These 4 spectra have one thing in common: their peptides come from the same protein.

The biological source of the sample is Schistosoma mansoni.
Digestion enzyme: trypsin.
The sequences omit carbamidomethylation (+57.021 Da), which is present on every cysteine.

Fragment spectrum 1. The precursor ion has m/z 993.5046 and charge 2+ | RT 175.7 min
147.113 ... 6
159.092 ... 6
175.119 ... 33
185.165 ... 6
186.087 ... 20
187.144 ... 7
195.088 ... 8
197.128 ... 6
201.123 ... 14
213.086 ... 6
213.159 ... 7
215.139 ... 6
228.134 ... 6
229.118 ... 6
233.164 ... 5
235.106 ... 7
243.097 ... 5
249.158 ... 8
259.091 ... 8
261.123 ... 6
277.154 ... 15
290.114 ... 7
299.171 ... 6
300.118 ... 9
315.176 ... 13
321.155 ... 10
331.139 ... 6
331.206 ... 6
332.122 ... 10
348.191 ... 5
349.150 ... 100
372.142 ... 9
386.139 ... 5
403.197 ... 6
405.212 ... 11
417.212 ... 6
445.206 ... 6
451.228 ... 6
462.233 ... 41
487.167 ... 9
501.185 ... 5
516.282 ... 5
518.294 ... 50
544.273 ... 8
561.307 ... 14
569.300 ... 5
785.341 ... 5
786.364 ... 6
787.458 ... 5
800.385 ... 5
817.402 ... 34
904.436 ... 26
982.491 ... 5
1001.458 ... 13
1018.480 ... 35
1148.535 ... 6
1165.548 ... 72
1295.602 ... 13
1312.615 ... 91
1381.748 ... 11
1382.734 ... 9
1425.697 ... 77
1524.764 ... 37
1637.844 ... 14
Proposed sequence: NAYLVLFFNSPSDITER
Match probability: 0.99
Close rivals: n/a
Annotated peaks: 175.119 = y1+, 185.165 = internal LV-CO, 186.087 = b2+, 187.144 = internal IT-CO, 197.128 = internal IT-H2O, 201.123 = internal DI-CO, 213.159 = internal LV, 215.139 = internal IT, 229.118 = internal DI, 235.106 = internal AY, 249.158 = internal YL-CO, 277.154 = internal YL, 300.118 = internal PSD, 321.155 = a3+, 331.139 = b3-H2O+, 332.122 = b3-NH3+, 348.191 = internal AYL, 349.150 = b3+, 405.212 = y3+, 445.206 = b4-NH3+, 462.233 = b4+, 518.294 = y4+, 544.273 = b5-NH3+, 561.307 = b5+, 800.385 = y7-NH3+, 817.402 = y7+, 904.436 = y8+, 1001.458 = y9-NH3+, 1018.480 = y9+, 1165.548 = y10+, 1312.615 = y11+, 1425.697 = y12+, 1524.764 = y13+, 1637.844 = y14+

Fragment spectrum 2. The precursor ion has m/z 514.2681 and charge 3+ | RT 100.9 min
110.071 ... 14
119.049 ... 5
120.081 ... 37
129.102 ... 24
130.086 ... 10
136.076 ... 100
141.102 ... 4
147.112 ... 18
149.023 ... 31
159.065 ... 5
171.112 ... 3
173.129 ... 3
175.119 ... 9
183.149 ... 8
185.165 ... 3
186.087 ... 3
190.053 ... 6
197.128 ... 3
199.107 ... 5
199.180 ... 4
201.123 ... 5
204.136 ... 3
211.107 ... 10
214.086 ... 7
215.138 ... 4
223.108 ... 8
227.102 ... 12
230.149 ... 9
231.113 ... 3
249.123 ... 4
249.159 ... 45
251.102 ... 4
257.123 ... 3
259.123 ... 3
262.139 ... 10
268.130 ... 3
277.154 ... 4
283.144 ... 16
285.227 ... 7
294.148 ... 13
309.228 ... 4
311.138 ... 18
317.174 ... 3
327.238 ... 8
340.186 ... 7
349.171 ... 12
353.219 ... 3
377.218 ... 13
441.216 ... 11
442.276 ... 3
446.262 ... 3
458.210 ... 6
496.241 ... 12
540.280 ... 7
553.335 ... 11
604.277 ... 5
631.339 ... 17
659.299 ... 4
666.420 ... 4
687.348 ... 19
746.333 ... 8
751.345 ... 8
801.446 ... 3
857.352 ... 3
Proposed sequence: KVVPELESYFSDK
Match probability: 0.99
Close rivals: n/a
Annotated peaks: 120.081 = immonium F, 129.102 = y1-H2O+, 130.086 = y1-NH3+, 136.076 = immonium Y, 147.112 = y1+, 204.136 = b4-NH3++, 262.139 = y2+, 309.228 = b3-H2O+, 327.238 = b3+, 340.186 = internal PEL, 349.171 = y3+, 496.241 = y4+, 553.335 = b5+, 659.299 = y5+, 666.420 = b6+, 746.333 = y6+

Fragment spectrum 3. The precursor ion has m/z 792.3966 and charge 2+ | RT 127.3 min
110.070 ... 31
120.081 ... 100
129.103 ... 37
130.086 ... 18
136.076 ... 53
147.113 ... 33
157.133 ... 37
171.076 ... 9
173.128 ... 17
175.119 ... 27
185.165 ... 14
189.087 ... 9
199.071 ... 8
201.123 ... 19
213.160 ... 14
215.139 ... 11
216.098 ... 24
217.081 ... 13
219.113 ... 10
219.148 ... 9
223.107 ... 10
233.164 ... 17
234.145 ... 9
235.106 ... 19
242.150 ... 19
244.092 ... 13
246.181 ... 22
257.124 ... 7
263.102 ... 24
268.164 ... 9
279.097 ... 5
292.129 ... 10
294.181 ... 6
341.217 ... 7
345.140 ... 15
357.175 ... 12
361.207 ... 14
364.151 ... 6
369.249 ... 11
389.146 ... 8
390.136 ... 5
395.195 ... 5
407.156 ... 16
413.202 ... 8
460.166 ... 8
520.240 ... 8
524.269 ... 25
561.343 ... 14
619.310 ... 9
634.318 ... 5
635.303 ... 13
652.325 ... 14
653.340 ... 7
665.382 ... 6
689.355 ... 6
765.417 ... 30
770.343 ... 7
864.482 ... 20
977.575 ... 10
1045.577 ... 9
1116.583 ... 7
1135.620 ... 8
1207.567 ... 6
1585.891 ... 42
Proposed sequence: FDTNELVIQYDVK
Match probability: 0.90
Close rivals: n/a
Annotated peaks: 120.081 = immonium F, 129.103 = y1-H2O+, 130.086 = y1-NH3+, 136.076 = immonium Y, 147.113 = y1+, 235.106 = a2+, 246.181 = y2+, 263.102 = b2+, 341.217 = internal VIQ, 345.140 = internal TNE, 357.175 = internal NEL, 361.207 = y3+, 364.151 = b3+, 407.156 = internal QYD, 460.166 = internal DTNE, 520.240 = internal IQYD, 524.269 = y4+, 634.318 = y5-H2O+, 635.303 = y5-NH3+, 652.325 = y5+, 765.417 = y6+, 864.482 = y7+, 977.575 = y8+

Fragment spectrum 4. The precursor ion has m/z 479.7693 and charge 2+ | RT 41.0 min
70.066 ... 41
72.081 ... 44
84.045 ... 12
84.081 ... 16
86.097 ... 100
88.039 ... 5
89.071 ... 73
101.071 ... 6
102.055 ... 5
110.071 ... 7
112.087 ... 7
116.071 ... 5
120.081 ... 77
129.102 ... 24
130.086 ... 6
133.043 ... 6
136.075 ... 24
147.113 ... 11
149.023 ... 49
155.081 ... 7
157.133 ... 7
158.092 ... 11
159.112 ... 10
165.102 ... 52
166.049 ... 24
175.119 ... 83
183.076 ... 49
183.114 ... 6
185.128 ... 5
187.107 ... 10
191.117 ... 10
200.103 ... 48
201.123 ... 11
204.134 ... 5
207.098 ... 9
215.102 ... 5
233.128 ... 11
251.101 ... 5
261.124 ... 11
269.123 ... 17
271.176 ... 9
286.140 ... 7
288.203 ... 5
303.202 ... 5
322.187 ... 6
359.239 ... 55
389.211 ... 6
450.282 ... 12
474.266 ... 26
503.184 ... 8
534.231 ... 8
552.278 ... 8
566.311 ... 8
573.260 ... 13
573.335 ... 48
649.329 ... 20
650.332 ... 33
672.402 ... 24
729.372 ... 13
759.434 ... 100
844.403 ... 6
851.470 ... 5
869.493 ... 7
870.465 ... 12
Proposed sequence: AQSVVDAIR
Match probability: 0.99
Close rivals: n/a
Annotated peaks: 72.081 = immonium V, 84.045 = immonium Q-NH3, 86.097 = immonium L/I, 88.039 = immonium D, 101.071 = immonium Q, 112.087 = immonium R-NH3, 157.133 = internal AI-CO, 158.092 = y1-NH3+, 159.112 = internal SV-CO, 175.119 = y1+, 183.076 = b2-NH3+, 185.128 = internal AI, 187.107 = internal SV, 200.103 = b2+, 215.102 = internal VD, 269.123 = b3-H2O+, 271.176 = y2-NH3+, 286.140 = internal VDA, 288.203 = y2+, 359.239 = y3+, 474.266 = y4+, 573.335 = y5+, 672.402 = y6+, 759.434 = y7+, 870.465 = y8-NH3+

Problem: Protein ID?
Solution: SmIrV1 protein (Q04702).

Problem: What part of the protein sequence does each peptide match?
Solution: NAYLVLFFNSPSDITER (44-60), FDTNELVIQYDVK (119-131), KVVPELESYFSDK (199-211), AQSVVDAIR (448-456).

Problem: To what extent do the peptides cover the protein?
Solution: covered=52; length=582 residues; coverage=9%